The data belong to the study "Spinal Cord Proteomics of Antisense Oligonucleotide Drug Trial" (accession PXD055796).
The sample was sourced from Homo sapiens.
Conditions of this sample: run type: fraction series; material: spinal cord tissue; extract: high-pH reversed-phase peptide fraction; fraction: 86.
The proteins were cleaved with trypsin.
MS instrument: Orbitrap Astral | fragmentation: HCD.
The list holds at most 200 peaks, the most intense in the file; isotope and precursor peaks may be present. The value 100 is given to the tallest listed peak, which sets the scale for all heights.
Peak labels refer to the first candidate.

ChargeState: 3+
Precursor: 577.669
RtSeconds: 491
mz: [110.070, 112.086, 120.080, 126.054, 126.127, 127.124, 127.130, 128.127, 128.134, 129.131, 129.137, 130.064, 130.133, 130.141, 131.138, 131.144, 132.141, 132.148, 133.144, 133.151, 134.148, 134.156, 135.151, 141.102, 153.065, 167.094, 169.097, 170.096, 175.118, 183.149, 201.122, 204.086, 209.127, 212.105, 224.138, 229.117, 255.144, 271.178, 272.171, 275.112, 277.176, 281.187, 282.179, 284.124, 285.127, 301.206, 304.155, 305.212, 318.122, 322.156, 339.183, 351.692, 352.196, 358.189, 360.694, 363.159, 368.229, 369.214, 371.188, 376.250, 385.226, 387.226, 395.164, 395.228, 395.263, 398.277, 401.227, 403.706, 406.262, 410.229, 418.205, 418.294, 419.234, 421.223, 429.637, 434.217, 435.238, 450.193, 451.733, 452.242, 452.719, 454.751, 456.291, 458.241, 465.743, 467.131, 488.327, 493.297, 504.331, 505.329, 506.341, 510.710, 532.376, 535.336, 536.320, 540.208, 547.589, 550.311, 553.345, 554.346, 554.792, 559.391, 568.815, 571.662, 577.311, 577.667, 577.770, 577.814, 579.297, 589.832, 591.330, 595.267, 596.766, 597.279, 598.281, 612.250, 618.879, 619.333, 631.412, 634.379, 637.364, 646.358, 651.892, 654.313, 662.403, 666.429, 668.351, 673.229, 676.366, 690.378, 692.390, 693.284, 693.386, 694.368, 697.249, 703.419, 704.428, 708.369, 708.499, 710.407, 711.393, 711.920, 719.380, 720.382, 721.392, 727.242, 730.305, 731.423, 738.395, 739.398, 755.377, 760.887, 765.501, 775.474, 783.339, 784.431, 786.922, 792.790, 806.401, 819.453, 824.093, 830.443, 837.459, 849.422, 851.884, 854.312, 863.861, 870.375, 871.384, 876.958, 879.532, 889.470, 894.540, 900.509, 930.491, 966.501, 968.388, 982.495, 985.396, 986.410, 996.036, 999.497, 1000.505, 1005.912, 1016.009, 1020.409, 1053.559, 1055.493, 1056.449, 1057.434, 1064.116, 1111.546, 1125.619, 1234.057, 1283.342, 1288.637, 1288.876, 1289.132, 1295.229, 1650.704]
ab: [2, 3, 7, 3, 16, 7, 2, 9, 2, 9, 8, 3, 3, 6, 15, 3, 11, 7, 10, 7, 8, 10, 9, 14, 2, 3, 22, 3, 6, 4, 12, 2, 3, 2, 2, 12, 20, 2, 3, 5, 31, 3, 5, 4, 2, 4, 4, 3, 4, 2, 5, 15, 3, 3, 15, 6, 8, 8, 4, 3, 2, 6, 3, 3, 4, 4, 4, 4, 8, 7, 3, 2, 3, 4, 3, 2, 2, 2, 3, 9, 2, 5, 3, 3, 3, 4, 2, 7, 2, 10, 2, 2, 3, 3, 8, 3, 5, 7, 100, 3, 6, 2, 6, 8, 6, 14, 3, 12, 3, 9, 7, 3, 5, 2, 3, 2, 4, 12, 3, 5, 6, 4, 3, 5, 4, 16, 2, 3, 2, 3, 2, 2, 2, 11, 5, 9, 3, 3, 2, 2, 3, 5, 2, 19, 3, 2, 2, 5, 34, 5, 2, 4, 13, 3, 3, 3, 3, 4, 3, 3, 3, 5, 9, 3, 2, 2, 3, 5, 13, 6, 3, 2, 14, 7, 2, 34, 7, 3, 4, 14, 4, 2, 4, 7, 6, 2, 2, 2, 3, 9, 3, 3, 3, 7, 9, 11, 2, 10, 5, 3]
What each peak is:
ion	m/z
immonium R-NH3	112.086
tag reporter	126.127
tag reporter	127.124
tag reporter	127.130
tag reporter	128.127
tag reporter	128.134
tag reporter	129.131
tag reporter	129.137
tag reporter	130.133
tag reporter	130.141
tag reporter	131.138
tag reporter	131.144
tag reporter	132.141
tag reporter	132.148
tag reporter	133.144
tag reporter	133.151
tag reporter	134.148
tag reporter	134.156
tag reporter	135.151
PA-CO internal	141.102
PA internal	169.097
y1+	175.118
TV internal	201.122
VE internal	229.117
y2-NH3+	255.144
y2+	272.171
y5++	277.176
IPA internal	282.179
tag ion	305.212
y3-NH3+	368.229
IPAL internal	395.263
b1+	406.262
y4+	456.291
b2+	493.297
y5-NH3+	536.320
b3+	550.311
y5+	553.345
y5+ iso1	554.346
precursor-H2O+++	571.662
precursor+++	577.667
b4-H2O+	619.333
y6+	666.429
b5-H2O+	720.382
b5+	738.395
b5+ iso1	739.398
y7+	765.501
b6-H2O+	819.453
b6+	837.459
y8+	894.540
b7+	966.501
Putative IDs:
#1 [+304.2071]-TSGSTVEVIPALPR (prob. 99%)
PTMs: a TMTpro tag on the N-terminus
Formula: C70[13C]7H132N18[15N]2O24
Share of listed intensity explained: 49%
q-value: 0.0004
Protein's organism: Homo sapiens
Observed mass: 1729.985 Da